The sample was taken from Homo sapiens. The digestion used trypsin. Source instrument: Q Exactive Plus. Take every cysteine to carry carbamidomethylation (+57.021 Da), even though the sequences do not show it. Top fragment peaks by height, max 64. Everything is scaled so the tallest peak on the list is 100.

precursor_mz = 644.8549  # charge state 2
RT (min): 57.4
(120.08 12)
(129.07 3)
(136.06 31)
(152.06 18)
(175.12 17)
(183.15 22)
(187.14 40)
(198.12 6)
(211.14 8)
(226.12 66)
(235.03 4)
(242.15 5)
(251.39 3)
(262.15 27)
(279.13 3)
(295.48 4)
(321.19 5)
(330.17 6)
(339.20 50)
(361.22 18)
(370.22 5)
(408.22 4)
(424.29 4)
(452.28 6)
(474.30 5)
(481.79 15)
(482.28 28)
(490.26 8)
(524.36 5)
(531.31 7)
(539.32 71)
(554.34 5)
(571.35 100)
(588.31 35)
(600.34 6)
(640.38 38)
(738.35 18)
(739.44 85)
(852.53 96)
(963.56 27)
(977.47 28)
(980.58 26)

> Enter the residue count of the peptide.
Peptide length = 11 residues.

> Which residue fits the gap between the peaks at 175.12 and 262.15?
Gap of 87.03 observed, consistent with residue mass 87.03 for serine (S).

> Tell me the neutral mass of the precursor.
The value is 1287.695 Da, the product of (m/z − 1.00728) and 2.

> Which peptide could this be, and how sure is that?
* LPQLVS[+79.9663]PIVSR, probability 0.99

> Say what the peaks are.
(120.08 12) ?
(129.07 3) ?
(136.06 31) ?
(152.06 18) ?
(175.12 17) y1
(183.15 22) a2
(187.14 40) ?
(198.12 6) internal PQ-CO
(211.14 8) b2
(226.12 66) internal PQ
(235.03 4) ?
(242.15 5) internal QL
(251.39 3) ?
(262.15 27) y2
(279.13 3) ?
(295.48 4) ?
(321.19 5) b3-H2O
(330.17 6) ?
(339.20 50) b3
(361.22 18) y3
(370.22 5) y7-H3PO4^2+
(408.22 4) ?
(424.29 4) a4
(452.28 6) b4
(474.30 5) y4
(481.79 15) ?
(482.28 28) ?
(490.26 8) ?
(524.36 5) ?
(531.31 7) ?
(539.32 71) y10-H3PO4^2+
(554.34 5) ?
(571.35 100) y5
(588.31 35) y10^2+
(600.34 6) ?
(640.38 38) y6-H3PO4
(738.35 18) y6
(739.44 85) y7-H3PO4
(852.53 96) y8-H3PO4
(963.56 27) ?
(977.47 28) ?
(980.58 26) y9-H3PO4